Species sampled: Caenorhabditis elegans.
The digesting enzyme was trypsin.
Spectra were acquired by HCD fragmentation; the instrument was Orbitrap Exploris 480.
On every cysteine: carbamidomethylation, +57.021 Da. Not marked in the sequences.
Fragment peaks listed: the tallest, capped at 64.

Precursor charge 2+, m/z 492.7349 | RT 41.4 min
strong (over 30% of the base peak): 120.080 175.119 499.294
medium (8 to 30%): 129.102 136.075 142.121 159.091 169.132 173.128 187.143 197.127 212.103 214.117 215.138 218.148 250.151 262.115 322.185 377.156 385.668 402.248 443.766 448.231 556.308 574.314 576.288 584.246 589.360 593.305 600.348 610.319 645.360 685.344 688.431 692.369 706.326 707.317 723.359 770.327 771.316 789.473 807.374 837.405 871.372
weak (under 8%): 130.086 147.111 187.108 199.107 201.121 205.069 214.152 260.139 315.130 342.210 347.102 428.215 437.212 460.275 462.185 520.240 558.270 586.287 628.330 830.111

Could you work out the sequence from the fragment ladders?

The precursor sits at m/z 492.7349 with charge 2+, so the neutral mass is 983.455 Da.

y-ion ladder, read starting at the C-terminus, from H2O plus a proton (19.018):
y1 175.119: +156.101 = R
y2 322.185: +147.066 = F
y3 437.212: +115.027 = D
y4 584.246: +147.034 = M(+15.99)
y5 770.327: +186.081 = W
y6 871.372: +101.045 = T
From the last y ion to the whole peptide (MH+): 113.09 = L/I

The peptide comes out as ITWM[Oxidation]DFR, calculated mass 983.453 Da. Telling L from I takes more than these masses.

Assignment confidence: 99%
Peak assignments: immonium F = 120.080; immonium W = 159.091; y1 = 175.119; a2 = 187.143; b2-H2O = 197.127; b2 = 215.138; y2 = 322.185; y5-NH3^2 = 377.156; y5^2 = 385.668; y3 = 437.212; y4 = 584.246; y5-CH4SO = 706.326; y5 = 770.327; y6-CH4SO = 807.374; y6 = 871.372